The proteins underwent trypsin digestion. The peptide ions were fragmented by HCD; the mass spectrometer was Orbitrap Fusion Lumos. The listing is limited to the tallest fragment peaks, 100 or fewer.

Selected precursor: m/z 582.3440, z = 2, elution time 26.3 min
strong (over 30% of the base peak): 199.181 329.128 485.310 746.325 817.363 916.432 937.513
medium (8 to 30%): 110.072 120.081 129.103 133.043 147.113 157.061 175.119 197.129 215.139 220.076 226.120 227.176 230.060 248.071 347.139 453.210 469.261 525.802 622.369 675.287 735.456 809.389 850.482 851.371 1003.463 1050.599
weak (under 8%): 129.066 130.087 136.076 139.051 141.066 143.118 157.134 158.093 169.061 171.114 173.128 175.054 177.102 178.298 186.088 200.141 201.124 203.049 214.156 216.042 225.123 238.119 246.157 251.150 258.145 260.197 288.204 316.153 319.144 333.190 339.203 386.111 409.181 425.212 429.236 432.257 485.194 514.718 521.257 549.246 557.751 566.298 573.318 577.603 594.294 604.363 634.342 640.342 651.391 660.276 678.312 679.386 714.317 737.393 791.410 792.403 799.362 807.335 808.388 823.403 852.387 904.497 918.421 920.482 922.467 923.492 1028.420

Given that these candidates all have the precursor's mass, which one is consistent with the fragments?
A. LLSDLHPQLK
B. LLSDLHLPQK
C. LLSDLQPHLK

Best fit: A
Ion types: b and y; matched: 14 for A, 12 for B and 12 for C.

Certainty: firm, 99%
Peaks accounted for:
110.072	imm H
129.103	y1-H2O
130.087	y1-NH3
147.113	y1
199.181	a2
227.176	b2
260.197	y2
316.153	LSD internal
339.203	PQL internal
429.236	b4
453.210	SDLH internal
469.261	y8^2+
485.310	y4
525.802	y9^2+
622.369	y5
679.386	b6
735.456	y6
850.482	y7
904.497	b8
920.482	y8-NH3
937.513	y8
1050.599	y9